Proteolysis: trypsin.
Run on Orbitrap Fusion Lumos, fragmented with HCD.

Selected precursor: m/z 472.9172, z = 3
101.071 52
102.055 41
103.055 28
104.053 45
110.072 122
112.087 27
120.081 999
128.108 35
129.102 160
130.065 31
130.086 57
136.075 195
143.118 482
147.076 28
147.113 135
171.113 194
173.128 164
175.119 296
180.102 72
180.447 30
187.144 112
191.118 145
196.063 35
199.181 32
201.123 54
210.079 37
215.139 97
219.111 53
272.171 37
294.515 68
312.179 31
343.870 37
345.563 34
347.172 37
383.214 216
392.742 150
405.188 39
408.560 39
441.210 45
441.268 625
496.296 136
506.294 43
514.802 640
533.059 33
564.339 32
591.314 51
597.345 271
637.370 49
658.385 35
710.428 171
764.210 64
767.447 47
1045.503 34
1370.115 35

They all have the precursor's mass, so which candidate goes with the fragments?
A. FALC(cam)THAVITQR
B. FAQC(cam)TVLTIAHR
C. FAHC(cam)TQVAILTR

Which one? B, FAQC(cam)TVLTIAHR. Per candidate, the matched b and y ions number 2 for A, 8 for B and 2 for C.

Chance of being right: 99%
Matched peaks:
175.119 y1
312.179 y2
383.214 y3
496.296 y4
597.345 y5
710.428 y6
219.111 b2
347.172 b3
591.314 y10-NH3++
191.118 a2
101.071 Q immonium
110.072 H immonium
112.087 R-NH3 immonium
120.081 F immonium